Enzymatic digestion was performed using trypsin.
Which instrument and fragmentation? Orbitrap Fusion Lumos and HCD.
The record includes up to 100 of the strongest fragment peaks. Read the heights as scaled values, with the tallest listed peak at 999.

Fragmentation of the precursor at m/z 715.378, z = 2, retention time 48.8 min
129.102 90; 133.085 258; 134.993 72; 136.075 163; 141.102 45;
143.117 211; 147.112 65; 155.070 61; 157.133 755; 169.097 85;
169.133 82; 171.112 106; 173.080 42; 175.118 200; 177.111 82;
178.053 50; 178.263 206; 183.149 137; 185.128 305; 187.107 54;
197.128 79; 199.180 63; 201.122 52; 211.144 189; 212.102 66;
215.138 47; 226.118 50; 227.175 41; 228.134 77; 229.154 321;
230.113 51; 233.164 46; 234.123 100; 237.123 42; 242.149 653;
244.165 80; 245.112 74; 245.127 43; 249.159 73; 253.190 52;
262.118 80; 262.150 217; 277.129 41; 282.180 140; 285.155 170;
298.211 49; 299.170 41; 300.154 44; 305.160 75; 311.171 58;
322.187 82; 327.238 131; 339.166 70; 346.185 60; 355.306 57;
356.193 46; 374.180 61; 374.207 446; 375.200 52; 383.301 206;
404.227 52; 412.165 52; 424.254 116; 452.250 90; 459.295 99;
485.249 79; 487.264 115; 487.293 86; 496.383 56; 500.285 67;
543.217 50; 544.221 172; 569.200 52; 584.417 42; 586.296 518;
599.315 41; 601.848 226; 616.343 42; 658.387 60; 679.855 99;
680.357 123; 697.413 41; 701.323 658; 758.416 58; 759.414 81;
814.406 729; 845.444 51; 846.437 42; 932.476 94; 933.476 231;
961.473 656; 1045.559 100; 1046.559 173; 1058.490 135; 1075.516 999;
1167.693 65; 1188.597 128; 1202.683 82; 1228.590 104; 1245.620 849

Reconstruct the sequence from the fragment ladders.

With a charge of 2+, the precursor at m/z 715.378 amounts to 1428.741 Da as a neutral molecule.

The y series goes from the C-terminus, and its starting value is water plus a proton (19.018):
y1 175.118: +156.100 = R
y2 322.187: +147.069 = F
y3 485.249: +163.062 = Y
y4 586.296: +101.047 = T
y5 701.323: +115.027 = D
y6 814.406: +113.083 = L/I
y7 961.473: +147.067 = F
y8 1075.516: +114.043 = N
y9 1188.597: +113.081 = L/I
y10 1245.620: +57.023 = G
The whole peptide (MH+) lies 184.13 above the last y ion, matching tentatively A + L/I, order unknown

b ladder, read from the N-terminal end, beginning with a proton (1.007):
b2 185.128: +184.121 = tentatively A + L/I, order unknown
b3 242.149: +57.021 = G
b ion 616.343: +374.194 = an unassigned stretch

Together the steps give <184.121>GLNFLDTYFR, with each open stretch written as its mass. L = Leu or Ile.

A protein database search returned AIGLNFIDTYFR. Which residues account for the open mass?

184.121 = AI (calculated 184.121)
The whole peptide comes to 1428.740 Da, against 1428.741 measured.

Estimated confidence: very high, 99%
Assignments:
imm(Y) 136.075
int IG-CO 143.117
a2 157.133
int IG 171.112
y1 175.118
b2 185.128
int LN 228.134
int NF-CO 234.123
b3 242.149
int NF 262.118
int GLN 285.155
y2-NH3 305.160
y2 322.187
int LNF 375.200
b5-NH3 452.250
y3 485.249
y4 586.296
b6-NH3 599.315
b6 616.343
y11 2+ 679.855
y11 2+ M+1 680.357
y5 701.323
y6 814.406
y7 961.473
y8-NH3 1058.490
y8 1075.516
y9 1188.597
y10-NH3 1228.590
y10 1245.620